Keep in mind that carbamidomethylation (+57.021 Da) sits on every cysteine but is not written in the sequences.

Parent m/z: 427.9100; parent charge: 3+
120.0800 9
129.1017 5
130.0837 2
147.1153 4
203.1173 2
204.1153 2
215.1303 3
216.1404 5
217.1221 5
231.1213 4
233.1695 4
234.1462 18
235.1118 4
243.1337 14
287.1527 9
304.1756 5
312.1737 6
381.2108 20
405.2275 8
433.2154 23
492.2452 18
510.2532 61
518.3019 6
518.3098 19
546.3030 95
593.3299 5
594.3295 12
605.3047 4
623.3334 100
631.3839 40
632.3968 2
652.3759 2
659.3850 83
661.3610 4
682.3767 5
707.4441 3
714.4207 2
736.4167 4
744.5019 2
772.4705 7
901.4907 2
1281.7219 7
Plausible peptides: {"FRELILEFSK": 0.50, "FRELIIEFSK": 0.50}
Mass alone cannot separate the I and L versions.
Ions assigned for the first candidate:
| m/z | ion |
|---|---|
| 120.0800 | Imm-F |
| 129.1017 | y1-H2O |
| 130.0837 | y1-NH3 |
| 147.1153 | y1 |
| 216.1404 | y2-H2O |
| 217.1221 | y2-NH3 |
| 234.1462 | y2 |
| 243.1337 | internal EL |
| 287.1527 | b2-NH3 |
| 304.1756 | b2 |
| 312.1737 | y5++ |
| 381.2108 | y3 |
| 405.2275 | a3 |
| 433.2154 | b3 |
| 492.2452 | y4-H2O |
| 510.2532 | y4 |
| 518.3098 | a4 |
| 546.3030 | b4 |
| 623.3334 | y5 |
| 631.3839 | a5 |
| 632.3968 | a5 13C |
| 659.3850 | b5 |
| 736.4167 | y6 |
| 772.4705 | b6 |
| 901.4907 | b7 |
| 1281.7219 | precursor |

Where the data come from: Digestion of the proteins employed trypsin.